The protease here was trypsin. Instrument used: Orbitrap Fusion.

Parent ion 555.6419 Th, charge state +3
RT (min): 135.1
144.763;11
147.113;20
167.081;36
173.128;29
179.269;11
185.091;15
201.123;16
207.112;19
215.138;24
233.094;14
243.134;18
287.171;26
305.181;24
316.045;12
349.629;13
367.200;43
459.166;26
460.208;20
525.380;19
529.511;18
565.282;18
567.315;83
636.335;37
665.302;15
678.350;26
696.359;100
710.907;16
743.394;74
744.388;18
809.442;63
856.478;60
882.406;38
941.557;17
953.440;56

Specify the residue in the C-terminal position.
K, lysine.

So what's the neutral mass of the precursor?
A neutral mass of 1663.904 Da follows from (m/z − 1.00728) × 3.

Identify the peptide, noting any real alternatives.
{"DSEKLLGILESIGYK": "almost certain"}

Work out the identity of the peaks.
147.113 (y1) | 367.200 (y3) | 567.315 (y5) | 696.359 (y6) | 809.442 (y7) | 460.208 (b4) | 743.394 (b7) | 856.478 (b8) | 678.350 (y6-H2O) | 173.128 (internal-SI-CO) | 201.123 (internal-SI) | 215.138 (internal-LE-CO) | 243.134 (internal-LE)